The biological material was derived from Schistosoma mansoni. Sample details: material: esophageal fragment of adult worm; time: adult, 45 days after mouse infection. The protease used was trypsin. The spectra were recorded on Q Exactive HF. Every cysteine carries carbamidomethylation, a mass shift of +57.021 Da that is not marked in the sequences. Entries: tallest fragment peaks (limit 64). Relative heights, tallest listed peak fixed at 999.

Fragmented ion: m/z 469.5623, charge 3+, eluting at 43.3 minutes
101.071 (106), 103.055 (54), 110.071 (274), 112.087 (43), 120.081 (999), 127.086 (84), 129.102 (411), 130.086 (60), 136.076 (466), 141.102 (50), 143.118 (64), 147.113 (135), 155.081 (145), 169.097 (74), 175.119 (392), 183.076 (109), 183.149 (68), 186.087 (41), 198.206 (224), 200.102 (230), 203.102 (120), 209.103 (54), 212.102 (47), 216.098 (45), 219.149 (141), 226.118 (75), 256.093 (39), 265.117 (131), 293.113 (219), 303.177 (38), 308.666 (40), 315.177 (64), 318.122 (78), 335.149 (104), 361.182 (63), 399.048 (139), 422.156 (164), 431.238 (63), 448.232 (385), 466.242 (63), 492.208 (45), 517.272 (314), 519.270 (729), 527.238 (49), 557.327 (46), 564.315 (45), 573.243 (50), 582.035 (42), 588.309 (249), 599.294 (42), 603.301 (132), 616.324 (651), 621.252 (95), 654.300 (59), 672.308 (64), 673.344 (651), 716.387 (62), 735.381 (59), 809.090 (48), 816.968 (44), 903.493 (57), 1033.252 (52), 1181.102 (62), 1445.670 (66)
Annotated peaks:
y1 +R: 175.119
y2 +C: 335.149
y3 +I: 448.232
y4 +A: 519.270
y5 +P: 616.324
y5++: 308.666
y6 +G: 673.344
b2 +AQ: 200.102
b4 +YE: 492.208
b5 +E: 621.252
y2-NH3: 318.122
y5-NH3: 599.294
b2-NH3: 183.076
internal GP-CO: 127.086
internal PA-CO: 141.102
internal GP: 155.081
internal PA: 169.097
internal GPA: 226.118
internal YE-CO: 265.117
internal YE: 293.113
internal YEE: 422.156
imm. Q: 101.071
imm. R-NH3: 112.087
imm. Y: 136.076
Top candidate: AQYEEIGPAICR [near certain]
PTMs: only the fixed ones
Chemical formula: C60H95N17O20S
Calculated mass: 1405.6660 Da
Explained intensity: 52%
Cleavages seen: 9 of 11
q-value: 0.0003
Protein's organism: Schistosoma mansoni
Order not shown by the fragments: A1-Q2, Y3-E4
Probable second peptide in the scan: SNADFGVIHYAGR, charge 3, m/z 469.56; its peaks: y3 303.177, y4 466.242, y5 603.301, y6 716.387